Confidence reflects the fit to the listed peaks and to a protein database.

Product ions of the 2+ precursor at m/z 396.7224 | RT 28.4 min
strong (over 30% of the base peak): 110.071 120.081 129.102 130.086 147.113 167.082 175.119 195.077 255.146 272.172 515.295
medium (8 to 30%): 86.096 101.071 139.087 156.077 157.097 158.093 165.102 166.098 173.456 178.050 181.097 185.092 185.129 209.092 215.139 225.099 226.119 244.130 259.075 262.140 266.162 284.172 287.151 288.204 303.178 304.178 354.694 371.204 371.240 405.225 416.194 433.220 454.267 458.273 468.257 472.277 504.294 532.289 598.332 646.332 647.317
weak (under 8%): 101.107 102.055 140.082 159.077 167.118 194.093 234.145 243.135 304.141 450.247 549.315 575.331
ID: TIRSGMK 0.98
Modified residues: none
Monoisotopic mass: 791.4324 Da
Share of listed intensity explained: 26%
Bonds covered: 5 of 6
Species: Fusobacterium nucleatum
Annotation: imm(L/I) (86.10), imm(K) (101.11), y1-H2O (129.10), y1-NH3 (130.09), y1 (147.11), b2 (215.14), b3 (371.24), b4 (458.27), b5 (515.30), b6 (646.33)

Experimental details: The sample is from Fusobacterium nucleatum subsp. nucleatum ATCC 23726. Sample details: strain: ATCC 23726; material: cells; genome: NZ_CP028109.1. Digestion enzyme: trypsin. The fragmentation method was HCD, and the measurements were made on Orbitrap Fusion.